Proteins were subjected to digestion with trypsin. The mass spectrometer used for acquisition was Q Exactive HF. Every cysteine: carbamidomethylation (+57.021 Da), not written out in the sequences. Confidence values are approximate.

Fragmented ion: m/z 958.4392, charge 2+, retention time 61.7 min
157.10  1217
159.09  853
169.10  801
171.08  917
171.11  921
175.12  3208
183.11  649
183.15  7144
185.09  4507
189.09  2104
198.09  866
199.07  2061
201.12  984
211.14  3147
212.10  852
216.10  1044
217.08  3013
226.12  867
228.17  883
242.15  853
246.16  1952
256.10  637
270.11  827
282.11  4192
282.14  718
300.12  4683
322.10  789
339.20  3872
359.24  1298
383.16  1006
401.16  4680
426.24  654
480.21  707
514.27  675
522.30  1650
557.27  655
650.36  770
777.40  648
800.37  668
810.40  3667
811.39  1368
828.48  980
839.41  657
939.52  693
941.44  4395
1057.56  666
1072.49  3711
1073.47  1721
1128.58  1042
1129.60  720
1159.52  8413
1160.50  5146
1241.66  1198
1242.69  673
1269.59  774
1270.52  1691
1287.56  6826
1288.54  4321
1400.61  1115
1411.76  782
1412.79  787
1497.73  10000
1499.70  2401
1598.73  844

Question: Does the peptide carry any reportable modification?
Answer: None to report.

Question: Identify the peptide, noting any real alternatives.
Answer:
  DTTTPIQSMMCQYLAR	99%

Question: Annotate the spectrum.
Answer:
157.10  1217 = none
159.09  853 = none
169.10  801 = none
171.08  917 = none
171.11  921 = none
175.12  3208 = y1+
183.11  649 = none
183.15  7144 = int(PI-CO)
185.09  4507 = none
189.09  2104 = a2+
198.09  866 = int(QS-H2O)
199.07  2061 = b2-H2O+
201.12  984 = none
211.14  3147 = int(PI)
212.10  852 = none
216.10  1044 = int(QS)
217.08  3013 = b2+
226.12  867 = none
228.17  883 = none
242.15  853 = int(IQ)
246.16  1952 = y2+
256.10  637 = none
270.11  827 = none
282.11  4192 = none
282.14  718 = none
300.12  4683 = b3-H2O+
322.10  789 = none
339.20  3872 = int(PIQ)
359.24  1298 = y3+
383.16  1006 = none
401.16  4680 = b4-H2O+
426.24  654 = int(PIQS)
480.21  707 = none
514.27  675 = none
522.30  1650 = y4+
557.27  655 = int(PIQSM)
650.36  770 = y5+
777.40  648 = none
800.37  668 = none
810.40  3667 = y6+
811.39  1368 = none
828.48  980 = none
839.41  657 = none
939.52  693 = none
941.44  4395 = y7+
1057.56  666 = none
1072.49  3711 = y8+
1073.47  1721 = none
1128.58  1042 = none
1129.60  720 = none
1159.52  8413 = y9+
1160.50  5146 = none
1241.66  1198 = none
1242.69  673 = none
1269.59  774 = none
1270.52  1691 = y10-NH3+
1287.56  6826 = y10+
1288.54  4321 = none
1400.61  1115 = none
1411.76  782 = none
1412.79  787 = none
1497.73  10000 = y12+
1499.70  2401 = none
1598.73  844 = y13+